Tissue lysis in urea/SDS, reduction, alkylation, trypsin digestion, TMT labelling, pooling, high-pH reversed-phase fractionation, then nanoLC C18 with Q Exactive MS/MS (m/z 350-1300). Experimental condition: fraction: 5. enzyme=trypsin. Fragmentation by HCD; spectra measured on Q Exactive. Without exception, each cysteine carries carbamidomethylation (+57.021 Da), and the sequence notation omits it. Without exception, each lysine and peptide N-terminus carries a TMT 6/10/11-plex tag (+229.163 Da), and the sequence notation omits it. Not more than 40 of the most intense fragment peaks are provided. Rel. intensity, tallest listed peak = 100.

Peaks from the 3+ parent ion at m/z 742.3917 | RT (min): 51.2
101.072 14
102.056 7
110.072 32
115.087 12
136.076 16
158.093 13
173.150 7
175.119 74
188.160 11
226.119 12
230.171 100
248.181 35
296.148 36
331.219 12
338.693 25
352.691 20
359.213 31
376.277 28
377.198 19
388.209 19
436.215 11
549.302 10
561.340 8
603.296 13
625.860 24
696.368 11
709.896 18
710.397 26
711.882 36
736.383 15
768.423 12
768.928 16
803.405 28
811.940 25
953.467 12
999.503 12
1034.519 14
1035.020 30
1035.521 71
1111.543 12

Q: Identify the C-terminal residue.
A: Arginine, symbol R.

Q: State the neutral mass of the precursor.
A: 2224.153 Da, found by subtracting 1.00728 from the m/z and multiplying the difference by 3.

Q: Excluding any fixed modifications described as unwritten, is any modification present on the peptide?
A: Modifications to report: none.

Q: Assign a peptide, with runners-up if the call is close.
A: EYLKEEGDLSPEAMR
Certainty: confident, 99%

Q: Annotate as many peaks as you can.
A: 102.06 is imm(E); 136.08 is imm(Y); 158.09 is y1-NH3+; 175.12 is y1+; 230.17 is intact tag; 331.22 is a1+; 359.21 is b1+; 377.20 is y3+; 561.34 is b5++; 603.30 is y5+; 625.86 is b6++; 711.88 is b8++; 736.38 is prec-H2O+++; 768.42 is b9++; 768.93 is b9++ isotope; 803.41 is y7+; 811.94 is b10++

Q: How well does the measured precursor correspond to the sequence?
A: m/z (calc) = 742.3890; error = +3.7 ppm.